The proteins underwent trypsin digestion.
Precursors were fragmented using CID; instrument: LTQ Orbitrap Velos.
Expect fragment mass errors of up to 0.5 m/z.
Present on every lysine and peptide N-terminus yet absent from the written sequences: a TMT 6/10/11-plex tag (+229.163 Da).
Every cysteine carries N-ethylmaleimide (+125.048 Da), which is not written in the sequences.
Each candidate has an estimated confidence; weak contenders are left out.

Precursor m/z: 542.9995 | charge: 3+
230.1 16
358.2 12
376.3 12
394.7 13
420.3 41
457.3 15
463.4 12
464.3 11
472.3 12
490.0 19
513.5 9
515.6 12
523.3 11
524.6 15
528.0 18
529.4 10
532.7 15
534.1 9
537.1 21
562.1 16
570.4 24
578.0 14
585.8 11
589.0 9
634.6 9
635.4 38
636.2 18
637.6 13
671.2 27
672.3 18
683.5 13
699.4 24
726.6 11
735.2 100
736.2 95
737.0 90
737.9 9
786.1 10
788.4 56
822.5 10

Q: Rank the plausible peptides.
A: QVLIRPCSK (very high, 99%)

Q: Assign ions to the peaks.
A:
358.2,b1
376.3,y1
394.7,y4++
420.3,b5++
457.3,b2
463.4,y2
529.4,y6++
537.1,p-H2O+++
570.4,b3
585.8,y7++
635.4,y8++
683.5,b4
788.4,y4

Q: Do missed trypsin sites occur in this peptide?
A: None present.

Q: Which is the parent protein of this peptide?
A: Small ribosomal subunit protein uS8 (Rps15a, P62245), residues 24 to 32.

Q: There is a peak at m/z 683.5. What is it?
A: What appears at m/z 683.5 is b4, namely the first 4 residues (QVLI), charge 1+.